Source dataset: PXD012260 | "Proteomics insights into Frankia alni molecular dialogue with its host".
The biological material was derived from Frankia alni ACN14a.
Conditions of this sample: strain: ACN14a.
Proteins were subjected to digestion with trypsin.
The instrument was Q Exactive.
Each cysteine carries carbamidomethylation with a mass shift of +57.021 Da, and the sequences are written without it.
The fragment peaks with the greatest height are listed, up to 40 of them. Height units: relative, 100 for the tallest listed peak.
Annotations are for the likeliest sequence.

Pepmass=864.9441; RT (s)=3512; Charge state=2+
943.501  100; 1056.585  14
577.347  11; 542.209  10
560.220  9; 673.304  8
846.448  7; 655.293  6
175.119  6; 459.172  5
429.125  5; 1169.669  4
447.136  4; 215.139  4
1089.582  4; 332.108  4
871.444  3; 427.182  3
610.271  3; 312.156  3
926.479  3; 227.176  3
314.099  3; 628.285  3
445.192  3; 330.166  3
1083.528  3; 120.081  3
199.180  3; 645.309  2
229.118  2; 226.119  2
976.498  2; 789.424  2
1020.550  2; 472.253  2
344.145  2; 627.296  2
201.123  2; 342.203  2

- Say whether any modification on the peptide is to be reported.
  No, there is none to report.

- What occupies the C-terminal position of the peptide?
  Arginine, R.

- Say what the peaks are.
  {"175.119": "y1 +R", "577.347": "y5", "789.424": "y7 +PD", "846.448": "y8 +G", "943.501": "y9 +P", "472.253": "y9++", "1056.585": "y10 +L", "1169.669": "y11 +L", "229.118": "b2 +LD", "344.145": "b3 +D", "459.172": "b4 +D", "560.220": "b5 +T", "673.304": "b6 +L", "926.479": "y9-NH3", "542.209": "b5-H2O", "655.293": "b6-H2O", "201.123": "a2", "645.309": "a6", "199.180": "int. LL-CO", "215.139": "int. TL", "227.176": "int. LL", "312.156": "int. DTL-H2O", "314.099": "int. DDT-H2O", "330.166": "int. DTL", "332.108": "int. DDT", "445.192": "int. DDTL", "447.136": "int. DDDT", "120.081": "immonium F"}

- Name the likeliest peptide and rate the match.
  {"LDDDTLLPGPDALFAR": "confident, 99%"}

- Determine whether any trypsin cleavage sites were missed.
  It has none.

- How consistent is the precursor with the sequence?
  Since the calculated m/z is 864.9438, the error works out to +0.4 ppm.